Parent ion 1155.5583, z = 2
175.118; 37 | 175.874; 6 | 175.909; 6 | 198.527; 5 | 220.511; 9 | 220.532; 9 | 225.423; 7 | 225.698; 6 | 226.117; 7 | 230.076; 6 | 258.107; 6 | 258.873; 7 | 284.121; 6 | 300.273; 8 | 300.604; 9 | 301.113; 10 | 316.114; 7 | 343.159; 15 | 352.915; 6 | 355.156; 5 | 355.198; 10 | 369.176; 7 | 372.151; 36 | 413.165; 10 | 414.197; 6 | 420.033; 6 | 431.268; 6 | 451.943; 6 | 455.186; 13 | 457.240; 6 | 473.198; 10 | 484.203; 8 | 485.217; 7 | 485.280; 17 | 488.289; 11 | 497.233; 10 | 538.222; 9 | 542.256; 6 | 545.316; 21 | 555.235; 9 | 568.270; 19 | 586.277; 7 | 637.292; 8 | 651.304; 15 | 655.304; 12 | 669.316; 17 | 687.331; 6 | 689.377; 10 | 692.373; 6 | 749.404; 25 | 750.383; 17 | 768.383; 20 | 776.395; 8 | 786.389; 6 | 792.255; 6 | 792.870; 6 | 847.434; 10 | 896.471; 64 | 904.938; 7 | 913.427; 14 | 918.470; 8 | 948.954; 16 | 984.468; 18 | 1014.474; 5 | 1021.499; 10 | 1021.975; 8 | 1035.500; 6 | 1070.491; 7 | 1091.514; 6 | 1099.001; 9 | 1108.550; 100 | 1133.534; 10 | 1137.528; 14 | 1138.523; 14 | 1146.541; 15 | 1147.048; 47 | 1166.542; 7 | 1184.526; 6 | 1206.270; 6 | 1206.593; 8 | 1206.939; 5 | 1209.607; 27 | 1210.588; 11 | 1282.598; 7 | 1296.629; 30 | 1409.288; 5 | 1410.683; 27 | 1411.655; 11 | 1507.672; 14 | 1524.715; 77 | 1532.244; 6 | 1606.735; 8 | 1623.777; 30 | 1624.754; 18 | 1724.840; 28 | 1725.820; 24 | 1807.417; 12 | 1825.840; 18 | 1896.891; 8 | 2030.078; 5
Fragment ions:
- 175.118: y1 +R
- 431.268: y3 +QK
- 488.289: y4 +G
- 545.316: y5 +G
- 692.373: y6 +F
- 749.404: y7 +G
- 896.471: y8 +F
- 1108.550: y10 +PD
- 1209.607: y11 +T
- 1296.629: y12 +S
- 1410.683: y13 +N
- 1524.715: y14 +N
- 1623.777: y15 +V
- 1724.840: y16 +T
- 1825.840: y17 +T
- 913.427: y17^2+
- 1896.891: y18 +A
- 948.954: y18^2+
- 984.468: y19^2+ +A
- 1070.491: y21^2+ +GD
- 1099.001: y22^2+ +G
- 343.159: b4
- 414.197: b5 +A
- 586.277: b7 +AT
- 687.331: b8 +T
- 786.389: b9 +V
- 1014.474: b11 +NN
- 1091.514: y10-NH3
- 1507.672: y14-NH3
- 1606.735: y15-NH3
- 904.938: y17-NH3^2+
- 568.270: b7-H2O
- 669.316: b8-H2O
- 768.383: b9-H2O
- 1184.526: b13-H2O
- 1282.598: b14-NH3
- 1146.541: prec-H2O^2+
- 1147.048: prec-NH3^2+
- 230.076: int GGD
- 258.107: int DAA
- 301.113: int GGDA
Sequences that fit:
* IGGDAATTVNNSTPDFGFGGQKR (confidence 0.99)
Precursor error: -0.7 ppm
Share of listed intensity explained: 59%
Backbone bonds with an ion: 19 of 22
Source protein: Far upstream element-binding protein 2 (KHSRP, Q92945)
Location: 88-110
Species: Homo sapiens
Residues whose order the peaks leave open: G3-D4, P14-D15, Q21-K22

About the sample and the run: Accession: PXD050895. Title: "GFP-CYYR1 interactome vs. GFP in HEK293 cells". Material from Homo sapiens was analysed. The sample: strain: HEK293; material: cell lysate; extract: GFP-Trap affinity pull-down. Proteolytic enzyme: trypsin. How were the spectra acquired? On Q Exactive HF-X, using HCD.